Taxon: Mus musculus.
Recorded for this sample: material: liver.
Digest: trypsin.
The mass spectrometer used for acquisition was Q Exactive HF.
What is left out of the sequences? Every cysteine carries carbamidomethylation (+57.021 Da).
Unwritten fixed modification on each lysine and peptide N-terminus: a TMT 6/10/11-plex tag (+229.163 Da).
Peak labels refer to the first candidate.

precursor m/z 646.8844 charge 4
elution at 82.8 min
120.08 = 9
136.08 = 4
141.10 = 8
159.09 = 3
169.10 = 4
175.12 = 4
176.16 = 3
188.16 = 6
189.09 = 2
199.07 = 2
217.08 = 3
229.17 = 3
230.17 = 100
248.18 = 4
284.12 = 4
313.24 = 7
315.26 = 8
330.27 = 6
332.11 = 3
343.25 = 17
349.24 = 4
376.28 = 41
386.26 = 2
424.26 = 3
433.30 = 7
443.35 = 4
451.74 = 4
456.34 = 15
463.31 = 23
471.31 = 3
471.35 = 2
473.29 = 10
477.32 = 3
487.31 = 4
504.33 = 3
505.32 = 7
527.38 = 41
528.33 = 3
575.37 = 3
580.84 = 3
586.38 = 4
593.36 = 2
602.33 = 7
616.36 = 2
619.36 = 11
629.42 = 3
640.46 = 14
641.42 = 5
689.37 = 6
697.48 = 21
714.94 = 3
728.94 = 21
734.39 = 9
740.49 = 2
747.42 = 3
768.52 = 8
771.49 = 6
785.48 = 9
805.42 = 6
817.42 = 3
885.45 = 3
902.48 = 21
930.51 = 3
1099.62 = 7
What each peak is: 376.28 is y1, 505.32 is y2, 619.36 is y3, 734.39 is y4, 805.42 is y5, 902.48 is y6, 451.74 is y6(2+), 343.25 is b1, 456.34 is b2, 527.38 is b3, 640.46 is b4, 697.48 is b5, 768.52 is b6, 1099.62 is b9, 728.94 is b10(2+), 785.48 is b11(2+), 487.31 is y2-H2O, 602.33 is y3-NH3, 885.45 is y6-NH3, 315.26 is a1, 141.10 is int. PA-CO, 169.10 is int. PA, 189.09 is int. SE-CO, 199.07 is int. SE-H2O, 217.08 is int. SE, 284.12 is int. PAD, 332.11 is int. SED, 443.35 is int. KL-CO, 471.35 is int. KL, 473.29 is int. DK, 586.38 is int. DKL, 689.37 is int. SEDK, 230.17 is cleaved tag
Plausible peptides:
#1 ILAIGASEDKLIPADNEK	confident
Modified residues: only the fixed ones; Share of listed intensity explained: 76%; Bond coverage: 15 of 17; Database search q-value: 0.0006; Taxon: Mus musculus; Measured neutral mass: 2583.508 Da; Termini: one end was not made by the enzyme